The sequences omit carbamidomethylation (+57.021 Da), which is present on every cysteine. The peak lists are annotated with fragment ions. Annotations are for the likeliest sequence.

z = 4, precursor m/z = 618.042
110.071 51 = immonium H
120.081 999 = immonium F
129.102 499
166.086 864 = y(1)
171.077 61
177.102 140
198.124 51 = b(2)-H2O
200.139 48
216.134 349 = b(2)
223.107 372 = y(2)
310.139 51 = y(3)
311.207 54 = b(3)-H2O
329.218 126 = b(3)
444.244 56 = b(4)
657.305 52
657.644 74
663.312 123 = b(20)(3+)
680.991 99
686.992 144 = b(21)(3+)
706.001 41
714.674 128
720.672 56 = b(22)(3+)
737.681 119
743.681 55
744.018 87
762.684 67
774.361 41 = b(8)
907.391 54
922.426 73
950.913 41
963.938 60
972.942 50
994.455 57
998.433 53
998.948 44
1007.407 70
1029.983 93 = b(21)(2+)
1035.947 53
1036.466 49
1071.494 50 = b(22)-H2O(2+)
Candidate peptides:
1) SKIDSEGGVSAN[+0.9840]HTSRATSTATSGF - 75%
Precursor neutral mass: 2468.139 Da

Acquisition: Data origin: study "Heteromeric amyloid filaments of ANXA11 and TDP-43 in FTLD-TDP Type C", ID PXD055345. Sample species: Homo sapiens. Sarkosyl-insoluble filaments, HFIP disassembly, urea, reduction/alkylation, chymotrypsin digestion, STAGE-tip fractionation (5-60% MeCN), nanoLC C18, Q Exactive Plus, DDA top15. Recorded for this sample: material: prefrontal cortex, sarkosyl-insoluble filament extract; clinical group: FTLD-TDP type C; extract: sarkosyl-insoluble, chymotrypsin digest; fraction: 4. Peptides were produced with chymotrypsin as the protease. Fragmentation was carried out by HCD, with Q Exactive Plus as the instrument.